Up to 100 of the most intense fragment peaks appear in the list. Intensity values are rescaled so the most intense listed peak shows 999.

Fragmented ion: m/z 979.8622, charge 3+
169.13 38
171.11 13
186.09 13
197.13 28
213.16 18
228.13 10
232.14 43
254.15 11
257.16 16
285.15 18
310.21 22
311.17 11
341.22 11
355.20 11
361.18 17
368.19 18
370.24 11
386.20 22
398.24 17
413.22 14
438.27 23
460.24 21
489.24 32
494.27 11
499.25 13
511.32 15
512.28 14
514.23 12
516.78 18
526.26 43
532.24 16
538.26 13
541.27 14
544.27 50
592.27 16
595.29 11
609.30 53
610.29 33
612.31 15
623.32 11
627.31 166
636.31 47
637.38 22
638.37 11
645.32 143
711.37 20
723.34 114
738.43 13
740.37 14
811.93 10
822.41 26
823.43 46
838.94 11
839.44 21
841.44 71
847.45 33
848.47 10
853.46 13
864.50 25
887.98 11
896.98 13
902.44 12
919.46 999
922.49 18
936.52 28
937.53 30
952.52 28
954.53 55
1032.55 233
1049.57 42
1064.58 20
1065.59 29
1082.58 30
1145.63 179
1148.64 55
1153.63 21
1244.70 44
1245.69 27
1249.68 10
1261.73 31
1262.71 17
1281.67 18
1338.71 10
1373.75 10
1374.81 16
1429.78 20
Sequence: LGSQSATPVLQAQGGLGGAVLLPVSFQEGR [0.99]
Mods: none | Molecular formula: C129H213N37O41 | Precursor mass error: -2.4 ppm | Share of listed intensity explained: 77% | Cleavages seen: 21 of 29 | Protein: Serine/threonine-protein kinase SIK1 (SIK1, P57059) | Protein positions: 543-572 | Taxon: Homo sapiens
Peaks accounted for:
y2 232.14
y3 361.18
y4 489.24
y5 636.31
y6 723.34
y7 822.41
y8 919.46
y8++ 460.24
y9 1032.55
y9++ 516.78
y10 1145.63
y11 1244.70
y14 1429.78
b2 171.11
b4 386.20
b6 544.27
b7 645.32
b9 841.44
b10 954.53
b11 1082.58
b12 1153.63
b13 1281.67
b14 1338.71
y8-NH3 902.44
b4-H2O 368.19
b6-H2O 526.26
b7-H2O 627.31
b9-H2O 823.43
b10-H2O 936.52
b11-H2O 1064.58
int PV-CO 169.13
int QG 186.09
int PV 197.13
int VL 213.16
int GGL 228.13
int GGLG 285.15
int PVL 310.21
int VLQ 341.22
int PVLQ 438.27
b10-H2O iso1 937.53

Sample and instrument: The sample was taken from Homo sapiens. These are HCD spectra.